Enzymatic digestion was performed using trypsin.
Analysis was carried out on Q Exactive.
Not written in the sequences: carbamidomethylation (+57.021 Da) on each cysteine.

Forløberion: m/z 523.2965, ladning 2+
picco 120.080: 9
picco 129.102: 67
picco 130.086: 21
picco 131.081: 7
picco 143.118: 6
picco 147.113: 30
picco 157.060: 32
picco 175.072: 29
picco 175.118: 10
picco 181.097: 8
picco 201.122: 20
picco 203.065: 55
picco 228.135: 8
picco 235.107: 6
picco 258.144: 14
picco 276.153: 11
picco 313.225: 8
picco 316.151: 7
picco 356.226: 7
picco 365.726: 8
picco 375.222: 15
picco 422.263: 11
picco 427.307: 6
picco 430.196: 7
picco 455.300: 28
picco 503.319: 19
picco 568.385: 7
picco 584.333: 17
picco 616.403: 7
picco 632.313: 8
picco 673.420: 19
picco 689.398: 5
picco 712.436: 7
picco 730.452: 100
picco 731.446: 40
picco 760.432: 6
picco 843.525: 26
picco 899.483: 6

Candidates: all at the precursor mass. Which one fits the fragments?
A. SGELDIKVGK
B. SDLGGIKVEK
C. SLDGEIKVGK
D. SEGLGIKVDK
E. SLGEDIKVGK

Candidate B.

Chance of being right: 99%
Fragment assignments:
730.452	y7
129.102	y1-H2O
203.065	b2
147.113	y1
175.072	a2
843.525	y8
130.086	y1-NH3
673.420	y6
503.319	y4
375.222	y3
258.144	y2-H2O
422.263	y8^2+
276.153	y2
365.726	y7^2+
228.135	internal LGG
356.226	internal GGIK
430.196	b5
316.151	b3
616.403	y5
712.436	y7-H2O
899.483	b9